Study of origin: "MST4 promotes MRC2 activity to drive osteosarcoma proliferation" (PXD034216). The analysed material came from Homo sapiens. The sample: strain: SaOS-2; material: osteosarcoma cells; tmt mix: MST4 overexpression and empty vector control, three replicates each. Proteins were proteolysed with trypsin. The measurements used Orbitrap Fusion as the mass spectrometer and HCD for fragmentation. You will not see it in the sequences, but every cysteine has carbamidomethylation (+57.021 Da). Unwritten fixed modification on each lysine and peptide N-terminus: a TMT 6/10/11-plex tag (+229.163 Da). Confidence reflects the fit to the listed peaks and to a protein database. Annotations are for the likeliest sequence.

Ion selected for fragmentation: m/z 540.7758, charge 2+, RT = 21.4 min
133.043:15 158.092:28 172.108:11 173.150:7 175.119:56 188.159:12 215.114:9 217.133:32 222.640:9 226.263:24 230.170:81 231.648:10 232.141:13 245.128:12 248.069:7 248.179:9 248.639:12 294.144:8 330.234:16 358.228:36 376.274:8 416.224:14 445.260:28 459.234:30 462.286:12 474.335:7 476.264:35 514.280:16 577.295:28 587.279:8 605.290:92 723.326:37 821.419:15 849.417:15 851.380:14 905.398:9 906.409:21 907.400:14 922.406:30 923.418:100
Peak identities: immonium C(cam) = 133.043 | y1-NH3 = 158.092 | y1 = 175.119 | y2-NH3 = 215.114 | int PF-CO = 217.133 | intact tag = 230.170 | y2 = 232.141 | int PF = 245.128 | int SC = 248.069 | a1 = 330.234 | b1 = 358.228 | b2 = 445.260 | y4-NH3 = 459.234 | y4 = 476.264 | a3 = 577.295 | b3-H2O = 587.279 | b3 = 605.290 | y6 = 723.326 | a5 = 821.419 | b5 = 849.417
Plausible peptides:
* QSCPFGR | 95%
Chemical formula: C43[13C]4H74N13[15N]O13S | Monoisotopic mass: 1079.5385 Da | Precursor mass error: -1.3 ppm | Share of listed intensity explained: 63% | Source protein: Dual specificity protein kinase TTK (TTK, P33981) | Location: 267-273 | Taxon: Homo sapiens